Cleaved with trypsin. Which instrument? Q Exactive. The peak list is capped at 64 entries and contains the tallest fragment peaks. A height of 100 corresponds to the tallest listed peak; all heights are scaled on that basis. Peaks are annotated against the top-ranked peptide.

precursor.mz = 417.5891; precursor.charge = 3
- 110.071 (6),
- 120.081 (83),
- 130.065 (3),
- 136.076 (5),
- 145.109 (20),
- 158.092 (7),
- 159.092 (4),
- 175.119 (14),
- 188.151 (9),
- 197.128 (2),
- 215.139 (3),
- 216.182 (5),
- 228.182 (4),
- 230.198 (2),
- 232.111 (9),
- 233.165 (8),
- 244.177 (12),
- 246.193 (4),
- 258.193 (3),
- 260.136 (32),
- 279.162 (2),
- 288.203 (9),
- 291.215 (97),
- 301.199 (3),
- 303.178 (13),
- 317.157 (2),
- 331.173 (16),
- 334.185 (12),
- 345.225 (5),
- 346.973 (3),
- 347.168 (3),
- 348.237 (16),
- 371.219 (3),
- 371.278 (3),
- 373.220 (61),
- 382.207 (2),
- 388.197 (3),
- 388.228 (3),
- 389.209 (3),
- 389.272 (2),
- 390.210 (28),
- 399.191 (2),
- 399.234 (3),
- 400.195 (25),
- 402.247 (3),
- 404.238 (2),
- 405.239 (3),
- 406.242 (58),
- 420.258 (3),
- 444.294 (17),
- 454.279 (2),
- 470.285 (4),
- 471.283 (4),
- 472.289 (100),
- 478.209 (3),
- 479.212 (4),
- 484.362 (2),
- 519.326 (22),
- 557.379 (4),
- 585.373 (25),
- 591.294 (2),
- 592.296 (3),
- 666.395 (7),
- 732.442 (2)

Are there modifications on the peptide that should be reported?
Yes, it is modified: an iTRAQ 4-plex tag on the N-terminus and an iTRAQ 4-plex tag on K8.

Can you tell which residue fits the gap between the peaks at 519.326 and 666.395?
The interval measures 147.069 and matches phenylalanine (F), residue mass 147.068.

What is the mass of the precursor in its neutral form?
1249.745 Da, i.e. (m/z − 1.00728) × 3.

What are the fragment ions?
291.215 (y1 +K(itraq4)) | 406.242 (y2 +D) | 519.326 (y3 +I) | 666.395 (y4 +F) | 244.177 (b1 +(itraq4)-V) | 373.220 (b2 +E) | 472.289 (b3 +V) | 585.373 (b4 +I) | 732.442 (b5 +F) | 388.228 (y2-H2O) | 454.279 (b3-H2O) | 216.182 (a1) | 345.225 (a2) | 444.294 (a3) | 557.379 (a4) | 120.081 (Imm-F) | 145.109 (intact tag)

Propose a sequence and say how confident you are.
* (itraq4)-VEVIFIDK(itraq4) 99%

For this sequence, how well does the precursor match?
m/z (calc) = 417.5915; error = -5.7 ppm.

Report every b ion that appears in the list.
b1, b2, b3, b4 and b5.

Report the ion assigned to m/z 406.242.
The signal at m/z 406.242 is annotated y2: the last 2 residues (DK), charge 1+.